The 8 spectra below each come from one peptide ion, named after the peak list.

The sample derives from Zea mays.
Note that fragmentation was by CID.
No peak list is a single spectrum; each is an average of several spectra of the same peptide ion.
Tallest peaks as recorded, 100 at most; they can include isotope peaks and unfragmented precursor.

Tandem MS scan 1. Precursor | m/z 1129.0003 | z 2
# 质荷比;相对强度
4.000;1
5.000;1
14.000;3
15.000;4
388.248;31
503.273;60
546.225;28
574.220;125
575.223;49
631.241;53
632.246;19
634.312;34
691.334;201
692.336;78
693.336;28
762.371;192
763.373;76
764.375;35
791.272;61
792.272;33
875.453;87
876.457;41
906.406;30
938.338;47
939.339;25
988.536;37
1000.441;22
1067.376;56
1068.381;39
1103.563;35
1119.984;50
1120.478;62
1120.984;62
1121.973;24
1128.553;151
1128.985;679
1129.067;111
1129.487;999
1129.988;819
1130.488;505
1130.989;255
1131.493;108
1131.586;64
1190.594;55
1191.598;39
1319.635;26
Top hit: VC[Carbamidomethyl]DAQGC[Carbamidomethyl]FESDLLAGMDAAVK
Confidence: high
Ions assigned: 388.248 [y4+], 503.273 [y5+], 546.225 [a5+], 574.220 [b5+], 575.223 [b5+ isotope], 631.241 [b6+], 632.246 [b6+ isotope], 634.312 [y6+], 691.334 [y7+], 692.336 [y7+ isotope], 693.336 [y7+ 2nd isotope], 762.371 [y8+], 763.373 [y8+ isotope], 764.375 [y8+ 2nd isotope], 791.272 [b7+], 792.272 [b7+ isotope], 875.453 [y9+], 876.457 [y9+ isotope], 906.406 [y17++], 938.338 [b8+], 939.339 [b8+ isotope], 988.536 [y10+], 1067.376 [b9+], 1068.381 [b9+ isotope], 1103.563 [y11+], 1119.984 [prec-H2O++], 1120.478 [prec-H2O++ isotope], 1120.984 [prec-H2O++ 2nd isotope], 1128.985 [prec++], 1129.487 [prec++ isotope], 1129.988 [prec++ 2nd isotope], 1130.488 [prec++ 3rd isotope], 1190.594 [y12+], 1191.598 [y12+ isotope], 1319.635 [y13+]

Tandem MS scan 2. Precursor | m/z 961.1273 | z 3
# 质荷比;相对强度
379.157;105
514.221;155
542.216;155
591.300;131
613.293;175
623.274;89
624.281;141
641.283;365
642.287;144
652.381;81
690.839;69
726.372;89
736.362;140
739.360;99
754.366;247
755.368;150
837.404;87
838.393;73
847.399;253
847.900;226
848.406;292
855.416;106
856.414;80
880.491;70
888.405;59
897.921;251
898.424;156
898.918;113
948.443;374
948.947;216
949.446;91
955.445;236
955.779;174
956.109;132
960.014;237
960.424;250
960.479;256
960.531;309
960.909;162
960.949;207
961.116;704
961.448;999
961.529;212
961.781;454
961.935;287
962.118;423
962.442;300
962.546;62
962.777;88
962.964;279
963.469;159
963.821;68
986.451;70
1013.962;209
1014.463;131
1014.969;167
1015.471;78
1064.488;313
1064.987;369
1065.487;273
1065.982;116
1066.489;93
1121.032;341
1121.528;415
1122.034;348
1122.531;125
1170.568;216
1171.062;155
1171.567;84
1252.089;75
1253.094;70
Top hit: YGGTYVLTMTTPSENEQEVEQLVHR
Confidence: fairly high
Ions assigned: 379.157 [b4+], 514.221 [a5+], 542.216 [b5+], 613.293 [a6+], 623.274 [b6-H2O+], 641.283 [b6+], 642.287 [b6+ isotope], 652.381 [y5+], 690.839 [y11++], 726.372 [a7+], 736.362 [b7-H2O+], 754.366 [b7+], 755.368 [b7+ isotope], 837.404 [b8-H2O+], 838.393 [y14-H2O++], 847.399 [y14++], 847.900 [y14++ isotope], 848.406 [y14++ 2nd isotope], 855.416 [b8+], 856.414 [b8+ isotope], 880.491 [y7+], 897.921 [y15++], 898.424 [y15++ isotope], 898.918 [y15++ 2nd isotope], 948.443 [y16++], 948.947 [y16++ isotope], 949.446 [y16++ 2nd isotope], 955.445 [prec-NH3+++], 955.779 [prec-NH3+++ isotope], 956.109 [prec-NH3+++ 2nd isotope], 961.116 [prec+++], 961.448 [prec+++ isotope], 961.781 [prec+++ 2nd isotope], 962.118 [prec+++ 3rd isotope], 986.451 [b9+], 1013.962 [y17++], 1014.463 [y17++ isotope], 1014.969 [y17++ 2nd isotope], 1015.471 [y17++ 3rd isotope], 1064.488 [y18++], 1064.987 [y18++ isotope], 1065.487 [y18++ 2nd isotope], 1065.982 [y18++ 3rd isotope], 1121.032 [y19++], 1121.528 [y19++ isotope], 1122.034 [y19++ 2nd isotope], 1122.531 [y19++ 3rd isotope], 1170.568 [y20++], 1171.062 [y20++ isotope], 1171.567 [y20++ 2nd isotope], 1252.089 [y21++]

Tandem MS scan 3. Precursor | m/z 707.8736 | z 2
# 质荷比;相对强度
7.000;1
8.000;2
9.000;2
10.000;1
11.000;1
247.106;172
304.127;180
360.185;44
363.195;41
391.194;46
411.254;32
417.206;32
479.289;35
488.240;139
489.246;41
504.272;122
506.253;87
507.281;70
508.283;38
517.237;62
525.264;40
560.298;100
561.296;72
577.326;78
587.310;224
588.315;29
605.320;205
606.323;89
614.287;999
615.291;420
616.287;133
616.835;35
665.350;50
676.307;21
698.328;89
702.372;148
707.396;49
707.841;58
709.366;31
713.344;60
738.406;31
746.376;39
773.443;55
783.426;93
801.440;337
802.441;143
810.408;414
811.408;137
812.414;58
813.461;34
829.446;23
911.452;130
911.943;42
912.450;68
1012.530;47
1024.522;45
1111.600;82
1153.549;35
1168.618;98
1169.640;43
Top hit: VAGYLTPVPGGVGPM
Confidence: high
Ions assigned: 247.106 [y2+], 304.127 [y3+], 363.195 [a4+], 391.194 [b4+], 411.254 [internal-LTPV], 504.272 [b5+], 507.281 [internal-PVPGGV], 508.283 [internal-PVPGGV isotope], 517.237 [y6+], 577.326 [a6+], 587.310 [b6-H2O+], 588.315 [b6-H2O+ isotope], 605.320 [b6+], 606.323 [b6+ isotope], 614.287 [y7+], 615.291 [y7+ isotope], 616.287 [y7+ 2nd isotope], 702.372 [b7+], 713.344 [y8+], 773.443 [a8+], 783.426 [b8-H2O+], 801.440 [b8+], 802.441 [b8+ isotope], 810.408 [y9+], 811.408 [y9+ isotope], 812.414 [y9+ 2nd isotope], 911.452 [y10+], 912.450 [y10+ isotope], 1012.530 [b11+], 1024.522 [y11+], 1111.600 [b12+], 1168.618 [b13+], 1169.640 [b13+ isotope]

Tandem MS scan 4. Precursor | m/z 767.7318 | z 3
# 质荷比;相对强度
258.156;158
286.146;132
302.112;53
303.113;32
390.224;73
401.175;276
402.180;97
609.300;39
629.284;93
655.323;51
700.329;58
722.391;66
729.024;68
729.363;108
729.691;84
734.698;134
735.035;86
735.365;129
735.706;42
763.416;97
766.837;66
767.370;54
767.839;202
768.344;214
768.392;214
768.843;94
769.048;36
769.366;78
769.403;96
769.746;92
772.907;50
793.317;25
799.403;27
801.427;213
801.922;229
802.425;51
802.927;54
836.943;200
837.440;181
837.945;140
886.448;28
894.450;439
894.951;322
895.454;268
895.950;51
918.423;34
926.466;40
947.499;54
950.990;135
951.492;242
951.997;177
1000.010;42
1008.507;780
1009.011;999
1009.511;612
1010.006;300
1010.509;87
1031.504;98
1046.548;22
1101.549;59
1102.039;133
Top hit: VWDLDAGTLLSVMHHHVGSVK
Confidence: high
Ions assigned: 258.156 [a2+], 286.146 [b2+], 302.112 [internal-WD], 390.224 [y4+], 401.175 [b3+], 402.180 [b3+ isotope], 609.300 [y11++], 629.284 [b5+], 700.329 [b6+], 722.391 [y13++], 734.698 [y20+++], 735.035 [y20+++ isotope], 735.365 [y20+++ 2nd isotope], 735.706 [y20+++ 3rd isotope], 763.416 [y7+], 772.907 [y14++], 801.427 [y15++], 801.922 [y15++ isotope], 802.425 [y15++ 2nd isotope], 802.927 [y15++ 3rd isotope], 836.943 [y16++], 837.440 [y16++ isotope], 837.945 [y16++ 2nd isotope], 894.450 [y17++], 894.951 [y17++ isotope], 895.454 [y17++ 2nd isotope], 895.950 [y17++ 3rd isotope], 950.990 [y18++], 951.492 [y18++ isotope], 951.997 [y18++ 2nd isotope], 1000.010 [y19-NH3++], 1008.507 [y19++], 1009.011 [y19++ isotope], 1009.511 [y19++ 2nd isotope], 1010.006 [y19++ 3rd isotope], 1031.504 [y9+], 1101.549 [y20++], 1102.039 [y20++ isotope]

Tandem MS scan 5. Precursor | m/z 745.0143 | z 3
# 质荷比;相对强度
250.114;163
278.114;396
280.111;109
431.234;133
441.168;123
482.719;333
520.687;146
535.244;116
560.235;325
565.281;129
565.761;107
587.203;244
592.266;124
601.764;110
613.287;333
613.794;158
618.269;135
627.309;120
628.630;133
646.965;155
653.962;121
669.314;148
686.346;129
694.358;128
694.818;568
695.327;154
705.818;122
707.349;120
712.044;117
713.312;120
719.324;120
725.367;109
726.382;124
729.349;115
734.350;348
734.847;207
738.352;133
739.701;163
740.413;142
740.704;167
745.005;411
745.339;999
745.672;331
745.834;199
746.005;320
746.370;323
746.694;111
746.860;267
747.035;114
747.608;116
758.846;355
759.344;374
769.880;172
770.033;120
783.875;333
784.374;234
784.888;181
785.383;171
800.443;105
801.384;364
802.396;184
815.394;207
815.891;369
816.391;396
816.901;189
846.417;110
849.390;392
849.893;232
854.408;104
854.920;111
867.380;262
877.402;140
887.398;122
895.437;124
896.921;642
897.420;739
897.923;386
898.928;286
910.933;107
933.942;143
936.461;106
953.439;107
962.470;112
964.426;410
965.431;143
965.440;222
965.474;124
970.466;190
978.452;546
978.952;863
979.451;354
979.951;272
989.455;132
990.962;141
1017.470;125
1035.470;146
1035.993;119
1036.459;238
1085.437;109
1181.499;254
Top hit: YNYYLQYTHWPC[Carbamidomethyl]LQAGR
Confidence: high
Ions assigned: 250.114 [a2+], 278.114 [b2+], 431.234 [y4+], 441.168 [b3+], 587.203 [b4-NH3+], 613.287 [y10++], 613.794 [y10++ isotope], 694.818 [y11++], 695.327 [y11++ isotope], 745.005 [prec+++], 745.339 [prec+++ isotope], 745.672 [prec+++ 2nd isotope], 746.005 [prec+++ 3rd isotope], 758.846 [y12++], 759.344 [y12++ isotope], 801.384 [y7+], 802.396 [y7+ isotope], 815.394 [y13++], 815.891 [y13++ isotope], 816.391 [y13++ 2nd isotope], 816.901 [y13++ 3rd isotope], 896.921 [y14++], 897.420 [y14++ isotope], 897.923 [y14++ 2nd isotope], 978.452 [y15++], 978.952 [y15++ isotope], 979.451 [y15++ 2nd isotope], 979.951 [y15++ 3rd isotope], 1035.470 [y16++]

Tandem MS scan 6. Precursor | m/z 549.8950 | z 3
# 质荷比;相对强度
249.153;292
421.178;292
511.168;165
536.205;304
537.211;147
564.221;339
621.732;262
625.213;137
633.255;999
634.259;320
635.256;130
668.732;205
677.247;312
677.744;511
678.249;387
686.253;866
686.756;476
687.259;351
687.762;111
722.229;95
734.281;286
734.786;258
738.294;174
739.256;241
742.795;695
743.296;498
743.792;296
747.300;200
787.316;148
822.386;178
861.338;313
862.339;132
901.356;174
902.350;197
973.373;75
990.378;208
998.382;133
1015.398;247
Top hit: YLEDHENNPDMDR
Confidence: high
Ions assigned: 249.153 [a2+], 421.178 [y3+], 511.168 [internal-EDHE], 536.205 [y4+], 537.211 [y4+ isotope], 564.221 [y9++], 621.732 [y10++], 633.255 [y5+], 634.259 [y5+ isotope], 635.256 [y5+ 2nd isotope], 677.247 [y11-H2O++], 677.744 [y11-NH3++], 678.249 [y11-NH3++ isotope], 686.253 [y11++], 686.756 [y11++ isotope], 687.259 [y11++ 2nd isotope], 687.762 [y11++ 3rd isotope], 734.281 [y12-NH3++], 734.786 [y12-NH3++ isotope], 742.795 [y12++], 743.296 [y12++ isotope], 743.792 [y12++ 2nd isotope], 747.300 [y6+], 787.316 [b6+], 861.338 [y7+], 862.339 [y7+ isotope], 901.356 [b7+], 902.350 [b7+ isotope], 990.378 [y8+], 998.382 [b8-NH3+], 1015.398 [b8+]

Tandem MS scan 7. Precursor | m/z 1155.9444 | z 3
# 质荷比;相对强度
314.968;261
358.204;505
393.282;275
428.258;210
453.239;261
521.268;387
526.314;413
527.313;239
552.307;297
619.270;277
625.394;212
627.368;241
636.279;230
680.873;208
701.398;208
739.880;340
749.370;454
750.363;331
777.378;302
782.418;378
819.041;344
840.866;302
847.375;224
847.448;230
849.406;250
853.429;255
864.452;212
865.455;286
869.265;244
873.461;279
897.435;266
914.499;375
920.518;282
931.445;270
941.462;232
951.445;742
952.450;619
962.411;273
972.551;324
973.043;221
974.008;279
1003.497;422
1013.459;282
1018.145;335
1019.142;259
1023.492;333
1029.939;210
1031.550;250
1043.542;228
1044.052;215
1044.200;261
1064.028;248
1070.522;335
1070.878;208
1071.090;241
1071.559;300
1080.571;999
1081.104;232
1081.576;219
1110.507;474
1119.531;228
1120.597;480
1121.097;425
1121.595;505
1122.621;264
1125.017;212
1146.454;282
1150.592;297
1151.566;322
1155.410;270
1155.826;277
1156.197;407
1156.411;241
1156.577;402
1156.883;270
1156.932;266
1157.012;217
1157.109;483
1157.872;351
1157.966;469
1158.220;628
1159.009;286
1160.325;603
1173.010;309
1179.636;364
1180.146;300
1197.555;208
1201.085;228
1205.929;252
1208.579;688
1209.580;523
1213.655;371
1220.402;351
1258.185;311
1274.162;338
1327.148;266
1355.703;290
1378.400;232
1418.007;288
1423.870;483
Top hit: VDVLVVTADPDKEPPLGVVNTVVSAMALDYPGGK
Confidence: fairly high
Ions assigned: 358.204 [y4+], 521.268 [y5+], 526.314 [b5+], 527.313 [b5+ isotope], 619.270 [y6-NH3+], 625.394 [b6+], 636.279 [y6+], 739.880 [b14++], 749.370 [y7+], 750.363 [y7+ isotope], 864.452 [b17-H2O++], 873.461 [b17++], 914.499 [b18-NH3++], 951.445 [y9+], 952.450 [y9+ isotope], 972.551 [b19++], 973.043 [b19++ isotope], 1071.090 [b21-H2O++], 1071.559 [b21-NH3++], 1120.597 [b22-H2O++], 1121.097 [b22-H2O++ isotope], 1121.595 [b22-H2O++ 2nd isotope], 1208.579 [y12+], 1209.580 [y12+ isotope], 1213.655 [b24-H2O++], 1258.185 [b25++]

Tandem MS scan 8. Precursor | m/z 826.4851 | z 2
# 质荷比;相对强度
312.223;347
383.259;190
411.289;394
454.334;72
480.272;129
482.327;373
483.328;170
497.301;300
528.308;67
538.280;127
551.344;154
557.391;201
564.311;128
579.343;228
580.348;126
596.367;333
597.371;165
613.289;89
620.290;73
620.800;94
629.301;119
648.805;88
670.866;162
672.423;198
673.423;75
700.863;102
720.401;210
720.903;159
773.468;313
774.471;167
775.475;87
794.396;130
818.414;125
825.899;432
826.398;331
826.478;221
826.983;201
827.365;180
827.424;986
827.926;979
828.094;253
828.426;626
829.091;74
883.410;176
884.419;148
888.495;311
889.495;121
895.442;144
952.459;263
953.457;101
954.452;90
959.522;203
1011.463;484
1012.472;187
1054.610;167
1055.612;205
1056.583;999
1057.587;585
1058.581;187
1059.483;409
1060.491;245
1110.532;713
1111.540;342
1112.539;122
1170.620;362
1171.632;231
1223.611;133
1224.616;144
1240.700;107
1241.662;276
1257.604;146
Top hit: VLVVANPAN[Deamidated]TN[Deamidated]ALILK
Confidence: high
Ions assigned: 312.223 [b3+], 383.259 [internal-LVVA], 411.289 [b4+], 454.334 [a5+], 480.272 [y9++], 482.327 [b5+], 483.328 [b5+ isotope], 557.391 [y5+], 579.343 [b6-NH3+], 580.348 [b6-NH3+ isotope], 596.367 [b6+], 597.371 [b6+ isotope], 670.866 [y13++], 672.423 [y6+], 673.423 [y6+ isotope], 720.401 [y14++], 720.903 [y14++ isotope], 773.468 [y7+], 774.471 [y7+ isotope], 775.475 [y7+ 2nd isotope], 826.478 [prec++], 826.983 [prec++ isotope], 888.495 [y8+], 889.495 [y8+ isotope], 959.522 [y9+], 1056.583 [y10+], 1057.587 [y10+ isotope], 1058.581 [y10+ 2nd isotope], 1170.620 [y11+], 1171.632 [y11+ isotope], 1224.616 [y12-NH3+], 1241.662 [y12+]